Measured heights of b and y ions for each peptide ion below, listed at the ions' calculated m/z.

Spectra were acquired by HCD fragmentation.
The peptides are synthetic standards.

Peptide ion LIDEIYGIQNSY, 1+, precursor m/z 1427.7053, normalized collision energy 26
342.202: 4 (b3)
383.156: 5 (y3)
471.245: 36 (b4)
511.215: 20 (y4)
584.329: 32 (b5)
624.299: 6 (y5)
681.320: 19 (y6)
747.392: 21 (b6)
804.414: 100 (b7)
844.384: 65 (y7)
917.498: 72 (b8)
957.468: 10 (y8)
1045.556: 24 (b9)
1159.599: 14 (b10)
1246.631: 23 (b11)

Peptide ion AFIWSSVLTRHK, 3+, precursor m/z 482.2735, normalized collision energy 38
147.113: 23 (y1)
219.113: 63 (b2)
284.172: 13 (y2)
327.706: 4 (y5 2+)
332.197: 5 (b3)
377.240: 4 (y6 2+)
420.756: 11 (y7 2+)
440.273: 9 (y3)
464.272: 22 (y8 2+)
541.320: 39 (y4)
557.312: 27 (y9 2+)
613.854: 7 (y10 2+)
654.405: 64 (y5)
753.473: 23 (y6)
840.505: 50 (y7)
927.537: 100 (y8)
1113.616: 10 (y9)

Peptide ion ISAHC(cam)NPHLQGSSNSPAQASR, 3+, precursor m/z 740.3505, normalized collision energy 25
262.151: 9 (y2)
409.219: 26 (b4)
459.206: 57 (b8 2+)
515.748: 72 (b9 2+)
579.777: 90 (b10 2+)
595.281: 13 (y12 2+)
608.288: 14 (b11 2+)
629.337: 55 (y6)
651.804: 83 (b12 2+)
683.293: 11 (b6)
695.320: 9 (b13 2+)
716.369: 16 (y7)
752.341: 30 (b14 2+)
768.879: 47 (y15 2+)
795.858: 33 (b15 2+)
825.901: 37 (y16 2+)
830.411: 12 (y8)
905.916: 100 (y17 2+)
974.446: 28 (y18 2+)
1004.476: 12 (y10)
1009.964: 50 (y19 2+)
1053.480: 26 (y20 2+)
1061.497: 75 (y11)
1189.556: 58 (y12)
1302.640: 24 (y13)

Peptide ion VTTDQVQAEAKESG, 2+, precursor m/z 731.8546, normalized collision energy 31
163.071: 28 (y2)
201.123: 100 (b2)
292.114: 16 (y3)
302.171: 4 (b3)
417.198: 32 (b4)
420.209: 90 (y4)
491.246: 96 (y5)
523.759: 5 (y10 2+)
545.257: 72 (b5)
586.301: 2 (b11 2+)
620.289: 54 (y6)
631.797: 9 (y12 2+)
644.325: 42 (b6)
650.823: 9 (b12 2+)
682.320: 9 (y13 2+)
691.326: 99 (y7)
694.339: 3 (b13 2+)
772.384: 17 (b7)
819.384: 94 (y8)
843.421: 23 (b8)
918.453: 69 (y9)
972.463: 10 (b9)
1043.500: 8 (b10)
1046.511: 26 (y10)
1161.538: 35 (y11)
1262.586: 55 (y12)
1300.638: 4 (b12)
1363.634: 14 (y13)

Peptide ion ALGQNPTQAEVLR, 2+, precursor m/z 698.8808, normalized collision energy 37
175.119: 15 (y1)
185.128: 27 (b2)
242.150: 4 (b3)
288.203: 7 (y2)
370.208: 4 (b4)
387.271: 12 (y3)
457.259: 7 (y8 2+)
484.251: 3 (b5)
516.314: 9 (y4)
587.351: 20 (y5)
715.410: 15 (y6)
816.457: 15 (y7)
913.510: 100 (y8)
1027.553: 30 (y9)
1155.612: 2 (y10)
1212.633: 11 (y11)

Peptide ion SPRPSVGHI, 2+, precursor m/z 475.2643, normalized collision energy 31
132.102: 1 (y1)
269.161: 14 (y2)
326.182: 6 (y3)
341.193: 7 (b3)
409.717: 24 (b8 2+)
431.748: 2 (y8 2+)
525.278: 3 (b5)
609.336: 5 (y6)
624.346: 11 (b6)
681.368: 100 (b7)
818.427: 10 (b8)

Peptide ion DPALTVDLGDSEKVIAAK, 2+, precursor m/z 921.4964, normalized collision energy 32
147.113: 8 (y1)
213.087: 27 (b2)
218.150: 10 (y2)
284.124: 100 (b3)
289.187: 16 (y3)
397.208: 28 (b4)
402.271: 10 (y4)
498.256: 23 (b5)
501.340: 7 (y5)
565.824: 2 (y11 2+)
597.324: 7 (b6)
623.338: 3 (y12 2+)
629.434: 6 (y6)
672.872: 2 (y13 2+)
712.351: 9 (b7)
723.396: 5 (y14 2+)
758.477: 2 (y7)
779.938: 4 (y15 2+)
825.435: 6 (b8)
845.509: 11 (y8)
863.983: 5 (y17 2+)
882.457: 1 (b9)
960.536: 5 (y9)
1017.557: 30 (y10)
1130.642: 16 (y11)
1213.558: 1 (b12)
1245.668: 30 (y12)
1344.737: 20 (y13)
1440.722: 3 (b14)
1445.785: 28 (y14)
1553.806: 1 (b15)
1558.869: 5 (y15)
1629.906: 2 (y16)